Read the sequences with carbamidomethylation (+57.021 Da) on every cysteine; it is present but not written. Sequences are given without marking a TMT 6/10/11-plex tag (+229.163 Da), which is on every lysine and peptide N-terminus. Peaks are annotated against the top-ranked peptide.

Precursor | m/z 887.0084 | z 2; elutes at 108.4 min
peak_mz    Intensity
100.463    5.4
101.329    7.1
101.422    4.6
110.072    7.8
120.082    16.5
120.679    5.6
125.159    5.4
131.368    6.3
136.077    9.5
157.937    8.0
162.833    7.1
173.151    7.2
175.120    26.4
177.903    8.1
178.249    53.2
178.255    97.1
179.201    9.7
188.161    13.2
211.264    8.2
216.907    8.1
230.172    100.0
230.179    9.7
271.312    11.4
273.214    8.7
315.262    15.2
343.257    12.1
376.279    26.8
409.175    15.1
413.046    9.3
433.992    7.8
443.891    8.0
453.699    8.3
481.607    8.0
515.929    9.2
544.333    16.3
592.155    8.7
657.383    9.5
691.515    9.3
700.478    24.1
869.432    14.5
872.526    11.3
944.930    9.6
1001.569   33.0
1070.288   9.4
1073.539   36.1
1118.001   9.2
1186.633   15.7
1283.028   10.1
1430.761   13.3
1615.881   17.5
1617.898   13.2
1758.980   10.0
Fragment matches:
175.120  y(1)
230.172  whole tag
315.262  a(1)
343.257  b(1)
544.333  b(3)
700.478  y(6)
872.526  y(8)
1001.569  y(9)
1073.539  b(8)
1186.633  b(9)
1430.761  y(13)
What it could be:
- LSNLDEGDIISVIR - 0.99
Modified residues: only the fixed ones; Calculated mass: 1771.9883 Da; Mass error: +7.9 ppm; Intensity explained: 36%; Bonds covered: 7 of 13; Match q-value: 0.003; From protein: DEAD/DEAH box helicase domain protein (Dhaf_3073, B8G035); Location: 710-723; Taxon: Desulfitobacterium hafniense; Stretches of unproven order: S2-N3, L4-D5, G7-D8, I10-I13

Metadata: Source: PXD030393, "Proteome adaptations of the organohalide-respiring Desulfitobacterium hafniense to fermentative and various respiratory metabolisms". Sample from Desulfitobacterium hafniense DCB-2. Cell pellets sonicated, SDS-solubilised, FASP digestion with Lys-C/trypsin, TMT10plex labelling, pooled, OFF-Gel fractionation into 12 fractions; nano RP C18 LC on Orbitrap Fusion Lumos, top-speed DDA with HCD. Recorded for this sample: strain: DCB-2; material: cells; extract: OFF-Gel peptide fraction; fraction: 01. Cleavage enzyme: trypsin. Instrument and fragmentation method: Orbitrap Fusion Lumos, HCD.